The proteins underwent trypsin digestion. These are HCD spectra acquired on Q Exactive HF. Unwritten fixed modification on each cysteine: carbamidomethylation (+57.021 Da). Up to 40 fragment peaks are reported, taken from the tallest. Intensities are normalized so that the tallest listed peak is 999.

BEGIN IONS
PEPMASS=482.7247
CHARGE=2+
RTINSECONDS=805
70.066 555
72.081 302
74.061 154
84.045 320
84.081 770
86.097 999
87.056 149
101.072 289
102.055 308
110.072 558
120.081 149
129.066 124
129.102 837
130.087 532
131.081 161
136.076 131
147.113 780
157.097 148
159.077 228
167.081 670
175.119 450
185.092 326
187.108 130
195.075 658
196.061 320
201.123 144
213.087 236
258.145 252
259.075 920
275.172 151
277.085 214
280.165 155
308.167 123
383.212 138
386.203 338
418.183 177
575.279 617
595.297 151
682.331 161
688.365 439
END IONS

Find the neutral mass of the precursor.
963.435 Da [(m/z − 1.00728) × 2].

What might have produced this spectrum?
EM[+15.9949]LGDQQK, 0.99

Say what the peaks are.
Imm-E-H2O at 84.045, Imm-K-NH3 at 84.081, Imm-L/I at 86.097, Imm-Q at 101.072, a1 at 102.055, y1-H2O at 129.102, y1-NH3 at 130.087, y1 at 147.113, b2-CH4SO at 213.087, y2-NH3 at 258.145, b2-H2O at 259.075, y2 at 275.172, b2 at 277.085, y3-NH3 at 386.203, y5 at 575.279, y6 at 688.365

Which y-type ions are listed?
y1, y2, y5 and y6.

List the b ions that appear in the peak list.
b2.